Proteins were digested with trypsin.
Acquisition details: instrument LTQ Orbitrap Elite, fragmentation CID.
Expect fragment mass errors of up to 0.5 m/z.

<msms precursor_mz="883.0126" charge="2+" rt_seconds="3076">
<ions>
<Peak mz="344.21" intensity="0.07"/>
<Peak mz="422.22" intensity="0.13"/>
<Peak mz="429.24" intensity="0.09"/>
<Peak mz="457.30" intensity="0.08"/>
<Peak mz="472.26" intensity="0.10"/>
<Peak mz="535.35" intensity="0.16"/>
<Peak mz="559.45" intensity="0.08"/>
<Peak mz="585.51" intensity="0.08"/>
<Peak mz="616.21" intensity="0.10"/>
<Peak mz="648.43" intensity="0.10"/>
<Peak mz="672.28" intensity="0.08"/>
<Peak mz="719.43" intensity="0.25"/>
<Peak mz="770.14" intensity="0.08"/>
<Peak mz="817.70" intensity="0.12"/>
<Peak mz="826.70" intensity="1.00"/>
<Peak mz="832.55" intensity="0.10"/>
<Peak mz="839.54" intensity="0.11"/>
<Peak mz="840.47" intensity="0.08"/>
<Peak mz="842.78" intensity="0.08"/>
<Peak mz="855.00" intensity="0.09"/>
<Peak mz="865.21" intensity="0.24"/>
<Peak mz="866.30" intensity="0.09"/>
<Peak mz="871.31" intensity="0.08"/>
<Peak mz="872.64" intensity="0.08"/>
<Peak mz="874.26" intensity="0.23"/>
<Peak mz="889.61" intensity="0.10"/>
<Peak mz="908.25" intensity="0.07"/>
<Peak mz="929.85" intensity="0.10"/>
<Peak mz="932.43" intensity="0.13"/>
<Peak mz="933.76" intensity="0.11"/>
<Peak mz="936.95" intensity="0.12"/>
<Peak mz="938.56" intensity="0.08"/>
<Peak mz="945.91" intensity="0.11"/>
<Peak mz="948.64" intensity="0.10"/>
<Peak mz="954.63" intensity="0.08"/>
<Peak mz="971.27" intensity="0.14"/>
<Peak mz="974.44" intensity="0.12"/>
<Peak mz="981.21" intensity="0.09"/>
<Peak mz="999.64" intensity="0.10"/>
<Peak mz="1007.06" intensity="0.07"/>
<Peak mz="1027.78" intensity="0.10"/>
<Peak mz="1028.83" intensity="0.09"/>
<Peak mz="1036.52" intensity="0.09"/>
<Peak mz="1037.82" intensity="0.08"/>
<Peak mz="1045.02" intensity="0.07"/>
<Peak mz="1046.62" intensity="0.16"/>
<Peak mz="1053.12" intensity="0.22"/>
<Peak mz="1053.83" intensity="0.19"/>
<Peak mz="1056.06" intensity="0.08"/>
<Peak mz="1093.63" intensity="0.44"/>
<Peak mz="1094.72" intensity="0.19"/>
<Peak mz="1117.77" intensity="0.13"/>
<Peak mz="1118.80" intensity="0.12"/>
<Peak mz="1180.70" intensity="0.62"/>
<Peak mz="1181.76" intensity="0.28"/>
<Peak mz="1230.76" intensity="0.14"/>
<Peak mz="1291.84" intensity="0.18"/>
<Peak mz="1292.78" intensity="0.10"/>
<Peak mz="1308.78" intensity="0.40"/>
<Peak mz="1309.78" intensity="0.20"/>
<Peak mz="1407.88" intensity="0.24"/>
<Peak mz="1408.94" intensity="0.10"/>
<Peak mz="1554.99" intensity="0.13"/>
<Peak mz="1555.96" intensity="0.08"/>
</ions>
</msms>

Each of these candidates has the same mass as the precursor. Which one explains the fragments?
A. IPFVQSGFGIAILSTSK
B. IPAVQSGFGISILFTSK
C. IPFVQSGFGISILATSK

IPFVQSGFGIAILSTSK, candidate A. b and y ions matched in the spectrum: 20 for A, 4 for B and 15 for C.

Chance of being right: 90%
Assignments: 422.22 -> y_4, 429.24 -> a_4, 457.30 -> b_4, 535.35 -> y_5, 585.51 -> b_5, 648.43 -> y_6, 672.28 -> b_6, 719.43 -> y_7, 826.70 -> y_16^2+, 832.55 -> y_8, 874.26 -> p-H2O^2+, 889.61 -> y_9, 1036.52 -> y_10, 1046.62 -> b_10, 1093.63 -> y_11, 1094.72 -> y_11 iso1, 1117.77 -> b_11, 1180.70 -> y_12, 1181.76 -> y_12 iso1, 1230.76 -> b_12, 1308.78 -> y_13, 1309.78 -> y_13 iso1, 1407.88 -> y_14, 1408.94 -> y_14 iso1, 1554.99 -> y_15, 1555.96 -> y_15 iso1